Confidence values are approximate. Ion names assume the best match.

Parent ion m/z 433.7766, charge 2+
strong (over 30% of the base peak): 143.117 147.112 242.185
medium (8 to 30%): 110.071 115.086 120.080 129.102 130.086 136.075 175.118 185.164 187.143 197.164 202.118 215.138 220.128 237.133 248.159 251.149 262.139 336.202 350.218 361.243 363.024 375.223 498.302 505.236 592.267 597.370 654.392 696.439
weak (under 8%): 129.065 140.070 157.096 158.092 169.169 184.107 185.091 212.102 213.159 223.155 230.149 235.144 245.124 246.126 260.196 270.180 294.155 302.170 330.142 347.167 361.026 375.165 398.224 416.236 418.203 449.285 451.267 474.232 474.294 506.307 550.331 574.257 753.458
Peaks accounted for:
y1 +K 147.112
y2 +T 248.159
y3 +I 361.243
y4 +H 498.302
y5 +V 597.370
y6 +V 696.439
b2 +[Carbamidomethyl]-LV 270.180
b4 +VH 506.307
y1-H2O 129.102
y1-NH3 130.086
y2-H2O 230.149
a1 143.117
a2 242.185
internal-VVH 336.202
internal-VHI 350.218
internal-VVHI 449.285
internal-VHIT 451.267
imm(H) 110.071
Proposed sequence: [Carbamidomethyl]-LVVHITK
Confidence: more likely than not
Observed mass: 865.539 Da

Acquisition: The specimen is from Arabidopsis thaliana. Recorded for this sample: genotype: PRR9:PRR9-GFP transgenic; material: seedlings; treatment: blue light 40 µmol m-2 s-1; time: 5 h blue light from ZT0 (ZT5); medium: MS medium with 3% sucrose; extract: GFP-Trap immunoprecipitation of PRR9-GFP, on-bead trypsin digest. Cleaved with trypsin. Spectra were acquired by HCD fragmentation; the instrument was Orbitrap Fusion Lumos.